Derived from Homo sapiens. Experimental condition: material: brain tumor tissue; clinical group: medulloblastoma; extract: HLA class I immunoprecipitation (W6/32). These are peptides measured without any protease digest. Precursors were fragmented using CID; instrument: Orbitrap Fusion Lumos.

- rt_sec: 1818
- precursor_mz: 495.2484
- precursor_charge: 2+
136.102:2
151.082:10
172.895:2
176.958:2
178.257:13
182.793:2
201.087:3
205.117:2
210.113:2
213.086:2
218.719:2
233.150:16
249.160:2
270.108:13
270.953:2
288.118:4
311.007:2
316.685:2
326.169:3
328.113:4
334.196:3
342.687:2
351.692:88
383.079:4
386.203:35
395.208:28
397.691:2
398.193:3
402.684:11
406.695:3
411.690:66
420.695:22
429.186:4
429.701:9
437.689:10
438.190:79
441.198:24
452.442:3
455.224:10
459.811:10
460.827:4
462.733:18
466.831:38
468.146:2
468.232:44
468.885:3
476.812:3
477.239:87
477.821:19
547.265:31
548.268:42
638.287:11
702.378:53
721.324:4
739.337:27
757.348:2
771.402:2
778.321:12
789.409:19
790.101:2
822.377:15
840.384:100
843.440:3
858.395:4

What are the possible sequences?
1. EASPDRTTL: 0.99

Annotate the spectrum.
840.384 b8-H2O
351.692 y6^2
702.378 y6
386.203 y7-H2O^2
395.208 y7^2
739.337 b7-H2O
420.695 b8-H2O^2
789.409 y7
233.150 y2
270.108 b3-H2O
638.287 b6-H2O
429.701 b8^2
858.395 b8
288.118 b3
201.087 b2
334.196 y3
757.348 b7
213.086 internal-PD
342.687 y6-H2O^2
771.402 y7-H2O

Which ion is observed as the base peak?
The annotation at m/z 840.384 is b8-H2O, which stands for the first 8 residues (EASPDRTT), charge 1+ after loss of water.